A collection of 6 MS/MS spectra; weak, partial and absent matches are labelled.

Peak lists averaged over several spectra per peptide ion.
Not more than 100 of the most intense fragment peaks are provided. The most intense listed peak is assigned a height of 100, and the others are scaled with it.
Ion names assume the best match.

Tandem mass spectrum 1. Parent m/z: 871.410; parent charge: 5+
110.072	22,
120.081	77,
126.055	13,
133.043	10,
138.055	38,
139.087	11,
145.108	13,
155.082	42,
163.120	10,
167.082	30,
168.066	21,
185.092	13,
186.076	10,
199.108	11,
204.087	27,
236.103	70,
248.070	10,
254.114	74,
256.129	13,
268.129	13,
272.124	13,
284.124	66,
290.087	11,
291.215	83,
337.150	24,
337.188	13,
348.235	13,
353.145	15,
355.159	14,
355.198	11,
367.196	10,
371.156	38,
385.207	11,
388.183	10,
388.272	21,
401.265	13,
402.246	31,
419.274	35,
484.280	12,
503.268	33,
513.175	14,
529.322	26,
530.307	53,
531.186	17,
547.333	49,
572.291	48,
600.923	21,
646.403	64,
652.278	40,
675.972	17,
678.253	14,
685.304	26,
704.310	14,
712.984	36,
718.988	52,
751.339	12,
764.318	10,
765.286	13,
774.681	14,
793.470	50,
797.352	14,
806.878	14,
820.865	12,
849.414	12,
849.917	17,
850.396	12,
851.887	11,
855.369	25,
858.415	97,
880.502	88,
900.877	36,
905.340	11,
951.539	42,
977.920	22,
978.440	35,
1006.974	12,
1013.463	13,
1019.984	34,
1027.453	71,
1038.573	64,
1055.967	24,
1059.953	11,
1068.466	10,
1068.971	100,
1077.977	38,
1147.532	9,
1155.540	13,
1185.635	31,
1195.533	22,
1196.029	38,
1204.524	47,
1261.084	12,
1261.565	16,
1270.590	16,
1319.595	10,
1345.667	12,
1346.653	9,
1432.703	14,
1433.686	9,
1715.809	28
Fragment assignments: 291.215: y1 +K[+144.1021], 419.274: y2 +Q, 547.333: y3 +Q, 646.403: y4 +V, 793.470: y5 +F, 880.502: y6 +S, 951.539: y7 +A, 1038.573: y8 +S, 1185.635: y9 +F, 1345.667: y10 +C[+57.0215], 1432.703: y11 +S, 1715.809: y14 +PGE, 858.415: y14^2, 503.268: b3 +[+144.1021]-SRD, 764.318: b13^2, 820.865: b14^2 +L, 900.877: b15^2 +C[+57.0215], 600.923: b15^3, 977.920: b17^2 +PG, 652.278: b17^3, 1027.453: b18^2 +V, 685.304: b18^3, 1077.977: b19^2 +T, 718.988: b19^3, 751.339: b20^3 +P, 401.265: y2-18, 402.246: y2-17, 529.322: y3-18, 530.307: y3-17, 849.414: y14-18^2, 572.291: b4-98, 851.887: b15-98^2, 1068.971: b19-18^2, 1204.524: b22-18^2, 1261.565: b23-17^2, 155.082: internal PG, 167.082: internal PS-18, 185.092: internal PS, 199.108: internal PT, 248.070: internal SC[+57.0215], 254.114: internal PSS-18, 256.129: internal PTG, 272.124: internal PSS, 284.124: internal PGE, 355.198: internal PGVT, 371.156: internal PGES, 385.207: internal VTPS, 484.280: internal PSSIV, 531.186: internal PGESC[+57.0215], 678.253: internal PGESC[+57.0215]F, 110.072: imm H, 120.081: imm F, 133.043: imm C(cam), 145.108: cleaved tag, 849.917: y14-18^2 iso1, 1346.653: y10 iso1, 1433.686: y11 iso1
Likeliest peptide: [+144.1021]-SRDS[+79.9663]PTGSSGSFHLC[+57.0215]PGVTPSSIVPGESC[+57.0215]FSASFVQQK[+144.1021] (prob. 40%) / [+144.1021]-SRDSPTGSSGS[+79.9663]FHLC[+57.0215]PGVTPSSIVPGESC[+57.0215]FSASFVQQK[+144.1021] (prob. 30%) / [+144.1021]-SRDSPTGSS[+79.9663]GSFHLC[+57.0215]PGVTPSSIVPGESC[+57.0215]FSASFVQQK[+144.1021] (prob. 15%) / [+144.1021]-SRDSPTGS[+79.9663]SGSFHLC[+57.0215]PGVTPSSIVPGESC[+57.0215]FSASFVQQK[+144.1021] (prob. 10%)
The fragments leave the site open.

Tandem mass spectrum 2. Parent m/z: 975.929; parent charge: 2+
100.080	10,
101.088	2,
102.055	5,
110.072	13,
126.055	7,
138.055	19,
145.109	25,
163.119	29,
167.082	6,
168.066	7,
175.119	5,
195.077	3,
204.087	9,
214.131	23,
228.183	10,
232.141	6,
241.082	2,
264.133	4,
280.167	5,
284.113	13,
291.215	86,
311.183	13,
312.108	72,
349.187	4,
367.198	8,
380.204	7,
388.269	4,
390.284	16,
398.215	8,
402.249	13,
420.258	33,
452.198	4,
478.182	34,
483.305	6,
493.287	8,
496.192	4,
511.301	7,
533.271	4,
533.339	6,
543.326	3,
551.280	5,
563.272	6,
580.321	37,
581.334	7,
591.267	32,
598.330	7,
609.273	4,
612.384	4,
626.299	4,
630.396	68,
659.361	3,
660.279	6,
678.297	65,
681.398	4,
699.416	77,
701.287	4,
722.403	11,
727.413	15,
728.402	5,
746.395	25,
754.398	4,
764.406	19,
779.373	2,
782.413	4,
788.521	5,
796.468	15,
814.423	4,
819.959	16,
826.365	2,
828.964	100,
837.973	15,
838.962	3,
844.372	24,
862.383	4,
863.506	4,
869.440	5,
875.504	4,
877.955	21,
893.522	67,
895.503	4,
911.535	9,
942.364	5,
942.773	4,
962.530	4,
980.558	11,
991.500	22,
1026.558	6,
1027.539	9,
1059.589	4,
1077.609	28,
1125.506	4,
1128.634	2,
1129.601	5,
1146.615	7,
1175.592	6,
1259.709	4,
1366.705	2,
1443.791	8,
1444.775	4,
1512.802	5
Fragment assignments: 291.215: y1 +K[+144.1021], 420.258: y2 +E, 533.339: y3 +I, 630.396: y4 +P, 991.500: y7 +PPS[+79.9663], 1175.592: y9 +PS, 312.108: b1 +[+144.1021]-S[+79.9663], 496.192: b3 +PS, 609.273: b4 +L, 402.249: y2-18, 612.384: y4-18, 699.416: y5-98, 779.373: y5-18, 796.468: y6-98, 893.522: y7-98, 980.558: y8-98, 1077.609: y9-98, 311.183: b2-98, 398.215: b3-98, 478.182: b3-18, 511.301: b4-98, 591.267: b4-18, 678.297: b5-98, 862.383: b7-98, 284.113: a1, 701.287: internal PPS[+79.9663]PIE, 102.055: imm E, 145.109: cleaved tag
Likeliest peptide: [+144.1021]-S[+79.9663]PSLS[+79.9663]PSPPS[+79.9663]PIEK[+144.1021] (prob. 99%)

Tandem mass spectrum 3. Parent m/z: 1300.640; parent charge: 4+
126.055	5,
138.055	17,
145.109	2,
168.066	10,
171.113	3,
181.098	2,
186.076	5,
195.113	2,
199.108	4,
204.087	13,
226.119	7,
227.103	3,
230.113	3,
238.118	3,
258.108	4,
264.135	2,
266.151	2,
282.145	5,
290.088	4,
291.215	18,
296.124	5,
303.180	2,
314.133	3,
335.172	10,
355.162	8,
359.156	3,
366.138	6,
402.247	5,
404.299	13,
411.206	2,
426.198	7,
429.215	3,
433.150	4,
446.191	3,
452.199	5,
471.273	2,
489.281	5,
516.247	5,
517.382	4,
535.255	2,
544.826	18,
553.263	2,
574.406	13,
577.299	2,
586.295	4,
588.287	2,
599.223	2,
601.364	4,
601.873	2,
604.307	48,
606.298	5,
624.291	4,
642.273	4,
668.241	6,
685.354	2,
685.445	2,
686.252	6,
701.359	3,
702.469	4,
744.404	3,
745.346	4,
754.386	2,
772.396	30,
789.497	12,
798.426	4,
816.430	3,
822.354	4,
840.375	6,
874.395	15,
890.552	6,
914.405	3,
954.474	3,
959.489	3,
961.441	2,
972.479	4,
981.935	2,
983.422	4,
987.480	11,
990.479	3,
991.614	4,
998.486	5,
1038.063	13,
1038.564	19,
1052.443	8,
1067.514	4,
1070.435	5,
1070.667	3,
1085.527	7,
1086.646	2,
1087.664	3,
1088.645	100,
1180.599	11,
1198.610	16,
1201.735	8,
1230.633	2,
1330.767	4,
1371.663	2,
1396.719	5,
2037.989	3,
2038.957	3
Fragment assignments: 291.215: y1 +K[+144.1021], 404.299: y2 +L, 517.382: y3 +L, 574.406: y4 +G, 702.469: y5 +Q, 789.497: y6 +S, 890.552: y7 +T, 1088.645: y9 +PT, 544.826: y9^2, 1201.735: y10 +I, 601.364: y10^2, 1330.767: y11 +E, 1038.063: y18^2, 303.180: b2 +[+144.1021]-AS, 402.247: b3 +V, 489.281: b4 +S, 604.307: b5 +D, 701.359: b6 +P, 772.396: b7 +A, 998.486: b9 +PE, 1085.527: b10 +S, 1198.610: b11 +L, 1396.719: b13 +PT, 2037.989: b19, 685.445: y5-17, 471.273: b4-18, 586.295: b5-18, 754.386: b7-18, 1067.514: b10-18, 1180.599: b11-18, 744.404: a7, 171.113: internal GL, 181.098: internal PT-18, 195.113: internal PP, 199.108: internal PT, 226.119: internal PQ, 227.103: internal PE, 230.113: internal TQ, 258.108: internal QE, 264.135: internal SPP-18, 266.151: internal PAP, 282.145: internal SPP, 296.124: internal PES-18, 314.133: internal PES, 355.162: internal PQE, 359.156: internal TQE, 426.198: internal PQEA, 429.215: internal PPSF, 433.150: internal PPAS[+79.9663], 446.191: internal STQE, 516.247: internal PPSFS, 553.263: internal PTPQE, 624.291: internal PTPQEA, 642.273: internal PQEASE, 145.109: cleaved tag, 601.873: y10^2 iso1, 1038.564: y18^2 iso1
Likeliest peptide: [+144.1021]-ASVSDPAPESLPTPQEASEPPAS[+79.9663]PSSPLSSPPSFSTQEIPTTSQGLLK[+144.1021] (prob. 25%) / [+144.1021]-ASVSDPAPESLPTPQEASEPPASPSS[+79.9663]PLSSPPSFSTQEIPTTSQGLLK[+144.1021] (prob. 25%) / [+144.1021]-ASVSDPAPESLPTPQEASEPPASPSSPLSS[+79.9663]PPSFSTQEIPTTSQGLLK[+144.1021] (prob. 20%) / [+144.1021]-ASVSDPAPESLPTPQEASEPPASPS[+79.9663]SPLSSPPSFSTQEIPTTSQGLLK[+144.1021] (prob. 5%)
The fragments leave the site open.

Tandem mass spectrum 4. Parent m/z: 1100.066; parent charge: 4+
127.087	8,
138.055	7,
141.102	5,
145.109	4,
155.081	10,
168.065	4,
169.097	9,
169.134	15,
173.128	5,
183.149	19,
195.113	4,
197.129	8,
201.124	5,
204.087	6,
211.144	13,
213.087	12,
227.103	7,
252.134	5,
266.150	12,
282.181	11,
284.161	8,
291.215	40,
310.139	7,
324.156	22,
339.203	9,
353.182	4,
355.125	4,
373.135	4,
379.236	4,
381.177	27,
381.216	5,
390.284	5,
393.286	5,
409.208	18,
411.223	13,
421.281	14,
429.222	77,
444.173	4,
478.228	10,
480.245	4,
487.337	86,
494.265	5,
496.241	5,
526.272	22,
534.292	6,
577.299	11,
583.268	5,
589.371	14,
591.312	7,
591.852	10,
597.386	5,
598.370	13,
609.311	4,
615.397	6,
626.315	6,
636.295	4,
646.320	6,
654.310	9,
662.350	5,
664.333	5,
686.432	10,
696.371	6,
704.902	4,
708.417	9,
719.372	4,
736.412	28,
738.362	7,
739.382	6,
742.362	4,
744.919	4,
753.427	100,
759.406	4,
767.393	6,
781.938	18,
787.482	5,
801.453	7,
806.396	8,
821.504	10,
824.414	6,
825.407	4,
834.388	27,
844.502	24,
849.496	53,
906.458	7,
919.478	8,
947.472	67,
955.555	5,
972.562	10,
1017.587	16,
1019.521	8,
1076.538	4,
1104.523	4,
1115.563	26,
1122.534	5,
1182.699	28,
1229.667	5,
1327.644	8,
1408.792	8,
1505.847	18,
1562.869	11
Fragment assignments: 291.215: y1 +K[+144.1021], 390.284: y2 +V, 487.337: y3 +P, 615.397: y4 +Q, 686.432: y5 +A, 787.482: y6 +T, 844.502: y7 +G, 972.562: y8 +Q, 1182.699: y10 +PI, 591.852: y10^2, 1408.792: y12 +PE, 704.902: y12^2, 1505.847: y13 +P, 753.427: y13^2, 1562.869: y14 +G, 781.938: y14^2, 834.388: b7, 947.472: b8 +L, 1115.563: b10 +PA, 1327.644: b12 +PD, 597.386: y4-18, 598.370: y4-17, 744.919: y13-17^2, 429.222: b4-98, 526.272: b5-98, 736.412: b7-98, 849.496: b8-98, 1017.587: b10-98, 806.396: a7, 919.478: a8, 127.087: internal GP-28, 141.102: internal PA-28, 155.081: internal GP, 169.097: internal PA, 169.134: internal PV-28, 173.128: internal SL-28, 183.149: internal PL-28, 195.113: internal PP, 197.129: internal PV, 201.124: internal SL, 211.144: internal PL, 213.087: internal PD, 227.103: internal EP, 252.134: internal GPP, 266.150: internal PAP, 282.181: internal LPA, 284.161: internal PVS, 310.139: internal PDP, 324.156: internal PPE, 339.203: internal PIQ, 373.135: internal AEDG, 379.236: internal LPAP, 381.177: internal PAPD, 409.208: internal PDPV, 411.223: internal EPIA, 421.281: internal PPLL, 478.228: internal PAPDP, 496.241: internal PDPVS, 534.292: internal PPEPI, 577.299: internal PAPDPV, 583.268: internal PIAEDG, 589.371: internal PPLLPA, 662.350: internal PPEPIQ, 145.109: cleaved tag
Likeliest peptide: [+144.1021]-ASGS[+79.9663]PPLLPAPDPVSLESEPIAEDGALGPPEPIQGTAQPVK[+144.1021] (prob. 85%)

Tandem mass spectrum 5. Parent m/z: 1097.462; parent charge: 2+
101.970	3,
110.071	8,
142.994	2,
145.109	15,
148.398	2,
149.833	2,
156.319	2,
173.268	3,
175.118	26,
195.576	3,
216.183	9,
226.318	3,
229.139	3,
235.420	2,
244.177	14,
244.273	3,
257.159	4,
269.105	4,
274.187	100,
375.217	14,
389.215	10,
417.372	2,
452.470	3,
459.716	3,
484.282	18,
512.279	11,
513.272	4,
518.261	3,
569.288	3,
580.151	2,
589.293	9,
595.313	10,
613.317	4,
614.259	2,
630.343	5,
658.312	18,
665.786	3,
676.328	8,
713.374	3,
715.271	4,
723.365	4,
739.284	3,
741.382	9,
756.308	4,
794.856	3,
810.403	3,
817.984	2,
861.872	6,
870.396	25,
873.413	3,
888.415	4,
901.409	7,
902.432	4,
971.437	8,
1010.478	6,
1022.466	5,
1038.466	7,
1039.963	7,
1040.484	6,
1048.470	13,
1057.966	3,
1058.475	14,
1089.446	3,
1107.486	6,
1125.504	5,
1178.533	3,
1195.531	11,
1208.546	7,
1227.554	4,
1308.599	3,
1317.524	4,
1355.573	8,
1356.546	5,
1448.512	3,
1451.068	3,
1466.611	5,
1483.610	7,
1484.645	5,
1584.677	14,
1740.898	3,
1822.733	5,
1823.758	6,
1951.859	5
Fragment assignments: 175.118: y1 +R, 274.187: y2 +V, 389.215: y3 +D, 518.261: y4 +E, 589.293: y5 +A, 244.177: b1 +[+144.1021]-V, 375.217: b2 +M, 512.279: b3 +H, 613.317: b4 +T, 741.382: b5 +Q, 901.409: b6 +C[+57.0215], 1038.466: b7 +H, 1125.504: b8 +S, 257.159: y2-17, 658.312: y6-98, 870.396: y8-98, 971.437: y9-98, 1058.475: y10-98, 1195.531: y11-98, 1355.573: y12-98, 1483.610: y13-98, 1584.677: y14-98, 595.313: b4-18, 723.365: b5-18, 1107.486: b8-18, 1208.546: b9-18, 216.183: a1, 484.282: a3, 873.413: a6, 1010.478: a7, 1048.470: parent-98^2, 269.105: internal MH, 110.071: imm H, 145.109: cleaved tag
Likeliest peptide: [+144.1021]-VMHTQC[+57.0215]HSTPDS[+79.9663]AEDVR (prob. 55%) / [+144.1021]-VMHTQC[+57.0215]HST[+79.9663]PDSAEDVR (prob. 45%)
The fragments leave the site open.

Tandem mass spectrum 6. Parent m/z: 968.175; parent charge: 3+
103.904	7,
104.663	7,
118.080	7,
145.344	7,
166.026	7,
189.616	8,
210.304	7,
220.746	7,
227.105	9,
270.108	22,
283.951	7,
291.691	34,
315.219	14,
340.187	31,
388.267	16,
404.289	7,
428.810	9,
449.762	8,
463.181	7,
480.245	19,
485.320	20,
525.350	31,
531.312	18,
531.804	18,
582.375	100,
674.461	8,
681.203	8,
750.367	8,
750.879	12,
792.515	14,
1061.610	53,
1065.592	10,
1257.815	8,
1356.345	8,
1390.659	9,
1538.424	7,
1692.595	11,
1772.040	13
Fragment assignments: 388.267: y2 +PK[+144.1021], 485.320: y3 +P, 582.375: y4 +P, 291.691: y4^2, 792.515: y6 +PL, 1061.610: y9 +PGD, 531.312: y9^2, 315.219: b2 +[+144.1021]-GI, 525.350: b4 +PL, 1065.592: b10-98, 227.105: internal PE, 270.108: internal PGD, 340.187: internal PEL, 480.245: internal PGDPL
Likeliest peptide: [+144.1021]-GIPLPTGDTS[+79.9663]PEPELLPGDPLPPPK[+144.1021] (prob. 55%) / [+144.1021]-GIPLPT[+79.9663]GDTSPEPELLPGDPLPPPK[+144.1021] (prob. 20%) / [+144.1021]-GIPLPTGDT[+79.9663]SPEPELLPGDPLPPPK[+144.1021] (prob. 10%)
The fragments leave the site open.

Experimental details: Sample species: Mus musculus. The method of fragmentation was HCD.